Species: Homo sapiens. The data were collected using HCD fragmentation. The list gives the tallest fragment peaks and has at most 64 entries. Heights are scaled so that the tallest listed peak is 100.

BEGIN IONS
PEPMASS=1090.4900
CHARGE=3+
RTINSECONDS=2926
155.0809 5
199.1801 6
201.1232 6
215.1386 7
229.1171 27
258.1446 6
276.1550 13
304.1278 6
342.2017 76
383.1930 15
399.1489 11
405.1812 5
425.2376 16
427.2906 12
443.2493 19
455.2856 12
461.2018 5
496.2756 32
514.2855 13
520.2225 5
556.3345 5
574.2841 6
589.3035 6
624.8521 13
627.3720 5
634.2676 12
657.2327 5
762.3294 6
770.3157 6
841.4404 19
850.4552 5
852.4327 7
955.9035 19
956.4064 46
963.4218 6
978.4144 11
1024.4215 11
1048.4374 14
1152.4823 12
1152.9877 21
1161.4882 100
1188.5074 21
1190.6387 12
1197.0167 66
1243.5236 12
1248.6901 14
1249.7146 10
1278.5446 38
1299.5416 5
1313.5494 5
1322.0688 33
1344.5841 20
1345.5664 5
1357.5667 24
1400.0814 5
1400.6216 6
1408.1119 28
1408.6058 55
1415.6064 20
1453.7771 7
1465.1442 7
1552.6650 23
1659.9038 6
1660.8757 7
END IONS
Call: IDIITASYAPEGDEEIHATGFNYQNEDEK
Confidence: secure
PTMs: none; Monoisotopic mass: 3268.4684 Da; Error: -6.2 ppm; Order not fixed by the main ion series: I1-D2, P10-E11, G12-I16, G20-Y23, E26-D27, E28-K29
What each peak is:
1161.4882: y20++
342.2017: b3
1197.0167: y21++
1408.6058: y25++ 13C
1278.5446: y22++
1322.0688: y23++
1408.1119: y25++
229.1171: b2
1357.5667: y24++
1552.6650: y13
1152.9877: y20-NH3++
1188.5074: y21-NH3++
1344.5841: y11
1415.6064: y12
443.2493: internal-DIIT
1048.4374: y18++
276.1550: y2
1243.5236: y10
455.2856: b4
1152.4823: y20-H2O++
427.2906: a4
634.2676: y5
399.1489: internal-PEGD
215.1386: internal-IT
762.3294: y6
201.1232: a2
258.1446: y2-H2O
556.3345: b5
1313.5494: y23-NH3++
461.2018: internal-YAPE
627.3720: b6
657.2327: internal-PEGDEE
520.2225: y4